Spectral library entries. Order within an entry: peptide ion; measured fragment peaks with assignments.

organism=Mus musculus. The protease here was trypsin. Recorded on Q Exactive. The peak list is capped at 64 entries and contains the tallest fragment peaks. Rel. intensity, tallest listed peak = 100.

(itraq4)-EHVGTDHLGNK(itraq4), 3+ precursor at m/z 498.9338
<pre>
101.088|3.8,
110.071|52.5 [H immonium],
133.043|4.8,
145.109|47.8 [intact tag],
163.119|14.5,
175.119|13.9,
188.151|14.6,
204.146|8.5,
209.140|4.4,
216.145|14.7,
225.098|5.2,
228.182|14.5,
232.141|13.3,
243.151|4.5,
246.156|3.8 [a_1+],
251.150|4.1,
259.189|5.5,
267.109|6.4,
283.662|4.6,
287.183|23.8,
291.215|97.6 [y_1+],
348.236|20.1,
357.180|4.0,
372.272|7.3,
373.196|8.6,
388.268|3.9,
392.192|5.5 [b_6++],
392.263|5.2,
400.266|9.7,
402.247|6.2,
404.299|20.0,
405.259|7.1 [y_2+],
411.212|11.4 [b_2+],
434.200|36.0,
435.268|16.6,
446.722|8.4,
462.279|37.5 [y_3+],
476.296|6.3,
490.258|8.3,
503.222|7.2,
504.234|6.0,
510.230|5.5,
510.280|6.5 [b_3+],
521.262|4.5,
564.330|42.7,
566.236|4.6,
566.318|6.5,
575.365|15.2 [y_4+],
594.232|16.7,
595.299|22.3,
596.301|31.4,
632.297|4.6,
679.361|9.0,
707.311|4.0,
708.384|6.1,
709.385|13.1,
765.367|4.7 [b_6-H2O+],
766.390|22.9,
780.423|22.8,
783.376|17.3 [b_6+],
835.407|7.9,
850.456|5.1,
851.462|53.3,
853.420|100.0
</pre>
Reliability: 0.99

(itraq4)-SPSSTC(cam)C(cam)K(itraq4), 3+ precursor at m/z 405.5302
<pre>
101.087|3.8,
110.071|43.9,
125.071|6.4,
133.043|26.7 [C(cam) immonium],
136.075|4.6,
143.102|4.0,
145.108|36.8 [intact tag],
145.114|4.2,
151.103|6.1,
153.066|3.7,
158.092|10.1,
163.118|28.4,
164.920|31.3,
175.119|30.4,
185.091|3.5 [PS internal],
185.614|6.3,
200.124|11.8,
200.131|9.3,
204.146|7.6 [a_1+],
228.183|11.5,
229.130|4.4,
232.141|33.8 [b_1+],
246.157|5.6,
246.193|6.7,
258.156|8.0,
270.647|3.7,
279.997|4.5,
280.999|5.6,
284.869|8.7,
289.895|9.5,
291.215|100.0 [y_1+],
293.160|7.4,
301.164|4.5,
301.199|17.6 [a_2+],
306.851|9.1,
307.905|7.0,
327.214|4.3,
348.236|8.5,
358.223|4.7,
360.236|3.7,
370.221|3.5,
373.244|14.0,
373.717|24.1,
388.231|50.2 [a_3+],
398.216|12.6 [b_3-H2O+],
402.210|3.7,
402.248|6.8,
416.226|18.5 [b_3+],
434.219|6.7 [y_2-NH3+],
451.245|58.0 [y_2+],
467.237|7.0,
485.248|18.8 [b_4-H2O+],
488.248|3.9,
499.265|5.7,
503.261|3.8 [b_4+],
519.285|3.8,
522.283|5.5,
568.284|5.9,
586.297|4.6 [b_5-H2O+],
601.378|4.3,
602.326|15.3,
611.275|14.8 [y_3+],
665.373|4.1,
667.425|11.8
</pre>
Reliability: 0.99

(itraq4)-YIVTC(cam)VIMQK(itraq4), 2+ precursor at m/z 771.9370
<pre>
110.071|5.0,
120.081|4.1,
136.076|7.6 [Y immonium],
145.108|59.1 [intact tag],
145.114|7.8,
158.092|4.4,
159.092|7.3,
175.119|15.3,
213.160|4.9 [IV internal],
228.182|6.7,
260.106|12.4 [C(cam)V internal],
262.085|11.3 [TC(cam) internal],
270.145|10.9,
277.155|5.2,
280.178|26.6 [a_1+],
291.215|51.0 [y_1+],
308.173|100.0 [b_1+],
322.186|4.3,
343.143|8.6 [VTC(cam)-H2O internal],
361.154|26.5 [VTC(cam) internal],
369.213|4.6,
373.190|7.6 [C(cam)VI internal],
393.262|10.7 [a_2+],
401.264|15.4 [y_2-H2O+],
402.246|27.7 [y_2-NH3+],
419.274|26.7 [y_2+],
421.257|56.4 [b_2+],
430.241|3.9,
460.222|8.6 [VTC(cam)V internal],
474.238|11.3 [IVTC(cam) internal],
478.278|5.9,
492.331|7.3 [a_3+],
515.277|3.7,
520.325|28.5 [b_3+],
529.329|3.7,
550.314|63.8 [y_3+],
573.304|6.0,
603.363|15.9 [b_4-H2O+],
621.374|5.8 [b_4+],
624.310|4.8,
646.369|9.3 [y_4-NH3+],
658.373|4.6,
661.367|18.7,
663.399|32.0 [y_4+],
672.384|9.1,
690.398|6.9,
733.404|4.2,
745.441|4.6 [y_5-NH3+],
753.410|3.8 [a_5+],
762.468|14.4 [y_5+],
763.394|4.8 [b_5-H2O+],
781.405|8.0 [b_5+],
789.466|8.0,
880.472|7.7 [b_6+],
922.498|16.0 [y_6+],
1000.558|16.0,
1023.545|26.7 [y_7+],
1057.579|26.1,
1121.569|5.1,
1122.612|14.5 [y_8+],
1170.664|18.7,
1235.696|5.9 [y_9+],
1333.726|20.9,
1398.770|9.0
</pre>
Reliability: 0.99

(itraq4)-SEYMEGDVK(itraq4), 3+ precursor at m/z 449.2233
<pre>
102.055|11.0 [E immonium],
104.053|12.2 [M immonium],
110.071|25.7,
120.081|11.7,
123.989|4.7,
129.102|4.1,
136.076|17.7 [Y immonium],
144.106|9.9,
145.108|23.4 [intact tag],
154.047|4.2,
158.092|8.3,
161.104|8.7,
163.119|16.7,
175.119|33.3,
176.020|4.0,
178.053|20.0,
187.108|5.8,
188.150|4.0,
207.138|8.0,
210.025|84.1,
227.103|4.3,
228.182|7.2,
232.140|8.0 [b_1+],
235.119|3.8,
238.020|6.0,
246.157|4.0,
246.193|5.8,
259.152|8.1,
260.136|5.2,
291.215|100.0 [y_1+],
301.198|5.8,
333.189|4.4 [a_2+],
348.237|5.3,
361.184|25.7 [b_2+],
362.252|4.8,
363.023|4.4,
378.247|9.2,
384.188|5.8,
390.283|36.0 [y_2+],
392.262|3.7,
401.214|20.9,
402.247|5.6,
406.220|11.5,
431.272|3.8,
438.285|4.6,
454.278|4.0,
459.232|12.2,
466.291|6.3,
496.253|18.7 [a_3+],
519.305|5.8,
524.247|38.9 [b_3+],
530.272|4.5,
562.332|9.1 [y_4+],
579.374|5.5,
599.292|8.6,
602.342|4.0,
614.325|5.4,
617.299|5.2,
635.325|6.1,
638.362|8.0,
655.288|4.5 [b_4+],
752.385|8.3,
753.438|4.4,
797.425|5.2
</pre>
Reliability: 0.99